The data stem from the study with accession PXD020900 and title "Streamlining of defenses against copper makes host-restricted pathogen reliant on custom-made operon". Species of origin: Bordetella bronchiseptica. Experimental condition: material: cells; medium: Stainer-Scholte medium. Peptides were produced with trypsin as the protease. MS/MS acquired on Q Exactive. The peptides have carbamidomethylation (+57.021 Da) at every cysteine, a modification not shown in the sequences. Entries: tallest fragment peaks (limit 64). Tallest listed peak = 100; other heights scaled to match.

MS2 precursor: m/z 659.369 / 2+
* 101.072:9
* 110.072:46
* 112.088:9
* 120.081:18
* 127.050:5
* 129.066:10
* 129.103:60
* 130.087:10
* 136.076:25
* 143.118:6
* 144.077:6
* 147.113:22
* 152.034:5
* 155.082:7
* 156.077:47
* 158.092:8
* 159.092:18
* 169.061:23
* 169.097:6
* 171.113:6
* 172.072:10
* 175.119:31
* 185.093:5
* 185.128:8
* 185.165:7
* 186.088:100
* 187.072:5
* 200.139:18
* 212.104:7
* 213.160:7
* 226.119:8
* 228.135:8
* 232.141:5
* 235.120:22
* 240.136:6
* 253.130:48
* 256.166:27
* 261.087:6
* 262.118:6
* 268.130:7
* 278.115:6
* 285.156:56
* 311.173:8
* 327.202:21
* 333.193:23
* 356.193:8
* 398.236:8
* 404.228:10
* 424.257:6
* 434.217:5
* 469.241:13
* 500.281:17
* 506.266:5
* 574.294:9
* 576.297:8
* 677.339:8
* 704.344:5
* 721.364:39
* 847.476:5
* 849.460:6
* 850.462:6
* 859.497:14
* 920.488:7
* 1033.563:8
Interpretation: GQVLAKPGSINPH
Confidence in the match: 99%
Next best: none found
Mods: none
Calculated monoisotopic mass: 1316.7201 Da
Explained intensity: 51%
Backbone bonds with an ion: 7 of 12
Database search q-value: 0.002
Taxon: Bordetella bronchiseptica
Peptide ends: one end was not made by the enzyme
Residues the ladder does not order: G1-Q2, P7-N11
Fragment matches:
y1: 156.077
y2: 253.130
y7: 721.364
y8: 849.460
y9: 920.488
b2: 186.088
b3: 285.156
b4: 398.236
y2-18: 235.120
b2-17: 169.061
b3-17: 268.130
a2: 158.092
internal PG: 155.082
internal LA: 185.128
internal VL-28: 185.165
internal AK: 200.139
internal NP: 212.104
internal VL: 213.160
internal QV: 228.135
internal PGSIN: 469.241
imm. Q: 101.072
imm. H: 110.072
y8 M+1: 850.462